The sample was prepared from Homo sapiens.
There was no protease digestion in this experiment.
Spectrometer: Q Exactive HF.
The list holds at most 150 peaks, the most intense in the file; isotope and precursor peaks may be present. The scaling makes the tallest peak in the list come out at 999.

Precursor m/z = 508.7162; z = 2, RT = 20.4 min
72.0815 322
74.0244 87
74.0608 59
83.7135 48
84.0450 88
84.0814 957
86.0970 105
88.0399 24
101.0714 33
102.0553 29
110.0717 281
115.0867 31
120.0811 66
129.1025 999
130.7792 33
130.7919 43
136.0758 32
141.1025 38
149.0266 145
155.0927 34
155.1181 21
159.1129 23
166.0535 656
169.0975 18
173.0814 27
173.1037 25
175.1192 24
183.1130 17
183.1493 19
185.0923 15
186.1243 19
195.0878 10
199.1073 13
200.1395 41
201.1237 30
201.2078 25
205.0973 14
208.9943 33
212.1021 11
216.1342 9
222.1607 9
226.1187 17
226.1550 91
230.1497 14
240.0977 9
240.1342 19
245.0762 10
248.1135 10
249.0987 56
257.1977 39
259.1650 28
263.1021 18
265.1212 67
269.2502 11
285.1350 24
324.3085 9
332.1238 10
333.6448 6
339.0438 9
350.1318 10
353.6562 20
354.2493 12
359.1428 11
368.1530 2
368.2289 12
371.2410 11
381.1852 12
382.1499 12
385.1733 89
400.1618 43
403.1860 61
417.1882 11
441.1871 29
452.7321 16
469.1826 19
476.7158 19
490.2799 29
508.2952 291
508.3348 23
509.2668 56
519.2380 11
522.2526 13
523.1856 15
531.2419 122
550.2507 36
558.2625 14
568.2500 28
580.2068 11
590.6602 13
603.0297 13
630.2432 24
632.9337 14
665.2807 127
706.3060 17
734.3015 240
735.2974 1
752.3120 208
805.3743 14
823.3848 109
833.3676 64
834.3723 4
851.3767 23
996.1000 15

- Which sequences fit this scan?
  HQHFDSVM(+15.99), firm

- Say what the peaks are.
  72.0815: immonium V, 84.0450: immonium Q-NH3, 88.0399: immonium D, 101.0714: immonium Q, 102.0553: y1-CH4SO, 110.0717: immonium H, 120.0811: immonium F, 166.0535: y1, 201.1237: y2-CH4SO, 248.1135: b2-H2O, 249.0987: b2-NH3, 265.1212: y2, 368.1530: b6-NH3++, 385.1733: b3-H2O, 400.1618: int. HFD, 403.1860: b3, 417.1882: b7-H2O++, 476.7158: prec-CH4SO++, 550.2507: b4, 665.2807: b5, 734.3015: b6-H2O, 752.3120: b6, 823.3848: a7, 833.3676: b7-H2O, 834.3723: b7-H2O iso1, 851.3767: b7

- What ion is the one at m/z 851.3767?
  Identity of m/z 851.3767: b7 - the first 7 residues (HQHFDSV), charge 1+.